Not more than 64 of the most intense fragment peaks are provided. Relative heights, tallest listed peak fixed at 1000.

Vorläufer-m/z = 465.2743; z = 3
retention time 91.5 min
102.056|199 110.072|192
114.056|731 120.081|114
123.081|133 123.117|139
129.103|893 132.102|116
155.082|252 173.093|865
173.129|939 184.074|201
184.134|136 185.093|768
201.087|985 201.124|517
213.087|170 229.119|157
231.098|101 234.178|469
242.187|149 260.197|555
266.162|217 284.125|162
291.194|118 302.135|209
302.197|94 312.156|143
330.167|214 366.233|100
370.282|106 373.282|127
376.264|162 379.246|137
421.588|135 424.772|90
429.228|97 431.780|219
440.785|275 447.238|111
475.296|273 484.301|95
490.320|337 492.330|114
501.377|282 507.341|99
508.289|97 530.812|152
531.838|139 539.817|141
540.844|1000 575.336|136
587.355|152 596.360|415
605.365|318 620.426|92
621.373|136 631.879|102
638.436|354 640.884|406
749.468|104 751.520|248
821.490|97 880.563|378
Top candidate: (+42.01)-AAETVELHKLKL
Assignment confidence: 0.99
Next best: -
Error: +2.4 ppm
Bonds covered: 11 of 11
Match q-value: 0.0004
Protein match: SAP domain-containing ribonucleoprotein (Sarnp, Q9D1J3)
Fragment ions: immonium E 102.056 | immonium H 110.072 | b1 114.056 | y1 132.102 | int(AE-CO) 173.093 | int(TV-CO) 173.129 | b2 185.093 | int(AE) 201.087 | int(TV) 201.124 | int(ET-H2O) 213.087 | int(VE) 229.119 | int(ET) 231.098 | y2-H2O 242.187 | y2 260.197 | int(HK) 266.162 | int(AET-H2O) 284.125 | int(AET) 302.135 | int(ETV-H2O) 312.156 | int(ETV) 330.167 | int(KLK) 370.282 | y3 373.282 | y6(2+) 376.264 | int(LHK) 379.246 | y7-H2O(2+) 431.780 | y7(2+) 440.785 | y8(2+) 490.320 | int(LHKL) 492.330 | y4 501.377 | int(HKLK) 507.341 | int(ELHK) 508.289 | y9-H2O(2+) 531.838 | y9(2+) 540.844 | y10-H2O(2+) 596.360 | y10(2+) 605.365 | y11-H2O(2+) 631.879 | y5 638.436 | y11(2+) 640.884 | y6 751.520 | y7 880.563

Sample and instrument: This one is from Mus musculus. Digestion enzyme: none used. The technique used to fragment the peptides was HCD.